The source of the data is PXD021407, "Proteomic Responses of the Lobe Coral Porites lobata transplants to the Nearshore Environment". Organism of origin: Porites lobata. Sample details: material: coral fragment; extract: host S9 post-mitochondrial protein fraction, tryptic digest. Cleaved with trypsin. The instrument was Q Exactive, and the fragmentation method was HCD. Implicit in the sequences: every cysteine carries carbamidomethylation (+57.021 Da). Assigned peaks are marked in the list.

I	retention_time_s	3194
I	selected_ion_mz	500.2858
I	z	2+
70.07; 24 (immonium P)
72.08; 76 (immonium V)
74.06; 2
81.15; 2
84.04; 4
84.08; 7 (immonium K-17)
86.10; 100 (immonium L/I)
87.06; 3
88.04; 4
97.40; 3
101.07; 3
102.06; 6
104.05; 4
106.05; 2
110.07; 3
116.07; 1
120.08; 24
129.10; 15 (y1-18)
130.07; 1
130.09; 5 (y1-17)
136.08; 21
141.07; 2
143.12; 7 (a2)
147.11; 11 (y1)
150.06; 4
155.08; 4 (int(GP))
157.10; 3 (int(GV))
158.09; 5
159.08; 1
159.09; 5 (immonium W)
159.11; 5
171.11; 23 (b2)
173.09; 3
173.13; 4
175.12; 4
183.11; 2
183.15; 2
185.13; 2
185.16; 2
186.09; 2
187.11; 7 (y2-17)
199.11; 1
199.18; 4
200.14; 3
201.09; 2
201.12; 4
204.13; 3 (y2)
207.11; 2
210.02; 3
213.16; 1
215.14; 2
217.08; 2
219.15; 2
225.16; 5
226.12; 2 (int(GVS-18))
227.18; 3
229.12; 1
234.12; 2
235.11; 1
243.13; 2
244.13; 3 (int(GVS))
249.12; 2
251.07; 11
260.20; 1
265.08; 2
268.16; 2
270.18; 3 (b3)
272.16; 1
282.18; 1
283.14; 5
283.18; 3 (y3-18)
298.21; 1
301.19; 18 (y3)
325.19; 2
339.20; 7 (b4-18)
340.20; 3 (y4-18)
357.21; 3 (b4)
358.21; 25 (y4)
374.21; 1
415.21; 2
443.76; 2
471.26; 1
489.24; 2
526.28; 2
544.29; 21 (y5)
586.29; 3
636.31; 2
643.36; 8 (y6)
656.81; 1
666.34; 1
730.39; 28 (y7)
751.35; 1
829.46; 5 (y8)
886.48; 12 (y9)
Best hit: LGVSVWGPGK, firm
Modified residues: none; Monoisotopic mass: 998.5549 Da; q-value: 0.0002; Protein match: Calponin-homology (CH) domain-containing protein (PLOB_00019241, A0ABN8RDG1); Taxon: Porites lobata